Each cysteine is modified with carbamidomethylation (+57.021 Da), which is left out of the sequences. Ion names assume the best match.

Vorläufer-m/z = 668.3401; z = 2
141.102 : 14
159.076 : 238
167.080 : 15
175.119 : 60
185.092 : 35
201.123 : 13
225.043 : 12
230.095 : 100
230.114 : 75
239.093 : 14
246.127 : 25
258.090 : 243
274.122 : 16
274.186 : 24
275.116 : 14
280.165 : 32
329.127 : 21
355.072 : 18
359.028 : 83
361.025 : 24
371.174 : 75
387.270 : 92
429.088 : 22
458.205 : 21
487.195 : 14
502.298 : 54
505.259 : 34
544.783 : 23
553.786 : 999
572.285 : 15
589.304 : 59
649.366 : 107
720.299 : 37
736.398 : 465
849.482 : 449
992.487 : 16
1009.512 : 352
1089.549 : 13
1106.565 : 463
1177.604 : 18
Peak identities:
- 159.076: b2
- 175.119: y1
- 201.123: int LS
- 230.095: int PC-CO
- 230.114: b3
- 246.127: int CL-CO
- 258.090: int PC
- 274.122: int CL
- 274.186: y2
- 329.127: int APC
- 371.174: int PCL
- 387.270: y3
- 458.205: int PCLS
- 487.195: b5
- 502.298: y4
- 505.259: y8^2
- 544.783: y9-H2O^2
- 553.786: y9^2
- 589.304: y10^2
- 649.366: y5
- 720.299: int PCLSFD
- 736.398: y6
- 849.482: y7
- 992.487: y8-NH3
- 1009.512: y8
- 1106.565: y9
- 1177.604: y10
Likeliest peptide: TGAPCLSFDIVR - 99%
PTMs: only the fixed ones; Formula: C58H94N16O18S; Calculated monoisotopic mass: 1334.6653 Da; Backbone bonds with an ion: 10 of 11; Protein match: Glutamate-rich WD repeat-containing protein 1 (GRWD1, Q9BQ67); Position in protein: 62-73; Species: Homo sapiens; Neutral mass: 1334.666 Da

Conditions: Organism of origin: Homo sapiens. Method used for fragmentation: HCD.